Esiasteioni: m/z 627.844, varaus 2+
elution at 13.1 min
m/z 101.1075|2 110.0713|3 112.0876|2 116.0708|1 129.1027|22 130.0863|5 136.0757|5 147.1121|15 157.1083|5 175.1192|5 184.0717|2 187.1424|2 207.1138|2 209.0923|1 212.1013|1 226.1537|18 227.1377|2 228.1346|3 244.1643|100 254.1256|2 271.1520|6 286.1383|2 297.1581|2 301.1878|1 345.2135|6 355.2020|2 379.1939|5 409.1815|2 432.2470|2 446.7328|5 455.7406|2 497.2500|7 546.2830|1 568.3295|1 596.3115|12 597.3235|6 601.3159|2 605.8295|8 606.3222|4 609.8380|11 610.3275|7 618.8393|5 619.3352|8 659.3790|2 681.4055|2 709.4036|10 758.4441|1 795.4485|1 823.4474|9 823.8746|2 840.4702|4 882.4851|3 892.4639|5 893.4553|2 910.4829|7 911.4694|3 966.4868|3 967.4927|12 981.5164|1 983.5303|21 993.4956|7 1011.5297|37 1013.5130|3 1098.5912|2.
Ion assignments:
Imm-K: 101.11
Imm-R-NH3: 112.09
y1-H2O: 129.10
y1-NH3: 130.09
y1: 147.11
y2-H2O: 226.15
y2-NH3: 227.14
int LN: 228.13
y2: 244.16
b2-NH3: 254.13
b2: 271.15
int STP: 286.14
y3: 345.21
b6++: 355.20
y4: 432.25
b8-H2O++: 446.73
b8++: 455.74
b4: 497.25
y5: 546.28
b5: 596.31
precursor-H2O++: 618.84
precursor-NH3++: 619.34
y6: 659.38
a6: 681.41
b6: 709.40
y7: 758.44
a7: 795.45
b7: 823.45
a8: 882.49
b8-H2O: 892.46
b8-NH3: 893.46
b8: 910.48
y9-NH3: 967.49
a9: 983.53
b9-H2O: 993.50
b9: 1011.53
y10: 1098.59
Suggested sequence: RNPEVLNSTPK
Estimated confidence: 0.99
Modifications: none | Chemical formula: C53H91N17O18 | Calculated mass: 1253.6728 Da | Share of listed intensity explained: 79% | Bond coverage: 9 of 10 | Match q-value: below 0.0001 | Order taken from the database: P3-E4

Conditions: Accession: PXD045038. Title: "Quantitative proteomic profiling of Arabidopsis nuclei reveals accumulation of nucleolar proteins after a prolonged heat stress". The sample analysed here came from Arabidopsis thaliana. Conditions of this sample: strain: Col-0; material: seedling nuclei; time: 15-day-old seedlings; medium: MS medium with 1% sucrose; extract: nuclear protein extract. Protease used: trypsin. Spectra were acquired on Q Exactive Plus.